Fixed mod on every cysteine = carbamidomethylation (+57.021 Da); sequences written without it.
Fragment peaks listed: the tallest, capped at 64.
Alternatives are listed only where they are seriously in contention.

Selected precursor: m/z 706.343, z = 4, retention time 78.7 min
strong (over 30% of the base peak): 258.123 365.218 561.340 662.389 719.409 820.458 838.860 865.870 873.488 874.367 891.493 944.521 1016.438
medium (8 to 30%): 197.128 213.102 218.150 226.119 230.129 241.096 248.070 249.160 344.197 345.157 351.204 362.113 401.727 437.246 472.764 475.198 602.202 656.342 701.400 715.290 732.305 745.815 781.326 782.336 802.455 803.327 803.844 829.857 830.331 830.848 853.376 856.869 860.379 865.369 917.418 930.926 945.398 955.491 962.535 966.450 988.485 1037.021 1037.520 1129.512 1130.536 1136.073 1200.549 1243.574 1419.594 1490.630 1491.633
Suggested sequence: WASCNIYSTQDHAAAAIAATGTPVFAK
Chance of being right: 0.99
PTMs: only the fixed ones; Chemical formula: C125H188N34O39S; Monoisotopic mass: 2821.3494 Da; Cleavages seen: 13 of 26; Order not fixed by the main ion series: W1-A2, C4-I6, Y7-A15, P23-V24, A26-K27
Matched peaks:
  197.128 int PV
  218.150 y2
  230.129 a2
  248.070 int SC
  258.123 b2
  344.197 int PVF
  345.157 b3
  351.204 y7-18^2
  362.113 int SCN
  365.218 y3
  401.727 y8-18^2
  437.246 y9-18^2
  472.764 y10-18^2
  475.198 int SCNI
  561.340 y5
  602.202 b5-17
  662.389 y6
  701.400 y7-18
  715.290 b6-17
  719.409 y7
  732.305 b6
  802.455 y8-18
  820.458 y8
  829.857 b15-18^2
  838.860 b15^2
  865.369 b16-18^2
  865.870 b16-17^2
  873.488 y9-18
  874.367 b16^2
  891.493 y9
  930.926 b17^2
  944.521 y10-18
  955.491 y20-18^2
  962.535 y10
  966.450 b18^2
  1037.021 y21-18^2
  1037.520 y21-17^2

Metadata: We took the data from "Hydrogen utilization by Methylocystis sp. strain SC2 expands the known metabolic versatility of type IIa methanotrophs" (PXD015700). Species of origin: Methylocystis hydrogenophila. Sample details: strain: SC2; material: cells. The peptides come from proteins digested with trypsin. The instrument used was Q Exactive.